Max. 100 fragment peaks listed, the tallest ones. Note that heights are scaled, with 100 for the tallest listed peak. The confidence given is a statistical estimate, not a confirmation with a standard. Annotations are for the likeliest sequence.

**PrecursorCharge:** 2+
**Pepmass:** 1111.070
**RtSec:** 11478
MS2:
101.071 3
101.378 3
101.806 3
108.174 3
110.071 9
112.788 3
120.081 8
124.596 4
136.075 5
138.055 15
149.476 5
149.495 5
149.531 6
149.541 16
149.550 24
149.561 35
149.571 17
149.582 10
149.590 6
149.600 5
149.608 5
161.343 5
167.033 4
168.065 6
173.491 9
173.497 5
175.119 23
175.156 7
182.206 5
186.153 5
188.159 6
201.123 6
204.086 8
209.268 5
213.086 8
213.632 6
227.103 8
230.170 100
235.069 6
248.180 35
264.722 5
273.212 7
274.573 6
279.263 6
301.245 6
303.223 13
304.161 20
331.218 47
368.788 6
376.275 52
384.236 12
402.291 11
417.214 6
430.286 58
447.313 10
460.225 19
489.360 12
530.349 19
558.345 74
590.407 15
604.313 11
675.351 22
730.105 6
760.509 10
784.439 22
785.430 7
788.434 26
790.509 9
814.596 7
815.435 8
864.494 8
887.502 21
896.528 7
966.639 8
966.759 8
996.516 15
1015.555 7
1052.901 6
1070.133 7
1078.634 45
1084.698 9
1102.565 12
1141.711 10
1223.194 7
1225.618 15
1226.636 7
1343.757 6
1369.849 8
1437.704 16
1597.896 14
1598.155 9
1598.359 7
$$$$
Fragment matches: 175.119 y1 +R, 304.161 y2 +E, 1225.618 y11, 1437.704 y13 +PD, 331.218 b1 +[TMT6plex]-T, 430.286 b2 +V, 558.345 b3 +Q, 784.439 b5 +PE, 996.516 b7 +PD, 675.351 y5-H2O, 604.313 y11-H2O++, 303.223 a1, 402.291 a2, 530.349 a3, 1102.565 parent-NH3++, 101.071 Q immonium, 120.081 F immonium, 136.075 Y immonium, 230.170 whole tag
Putative IDs:
#1 [TMT6plex]-TVQPEPDYGAAVAFLEER	90%
Mods: a TMT 6/10/11-plex tag on the N-terminus
Molecular formula: C97[13C]4H154N23[15N]O32
Bond coverage: 7 of 17
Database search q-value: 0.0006
Measured neutral mass: 2220.125 Da
Order not shown by the fragments: P4-E5, P6-D7, Y8-E16

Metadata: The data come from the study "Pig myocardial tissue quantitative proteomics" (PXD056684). Biological source: Sus scrofa domesticus. Conditions of this sample: strain: Large White; material: myocardial tissue. Protease for the digest: trypsin. Instrument: Orbitrap Fusion, HCD.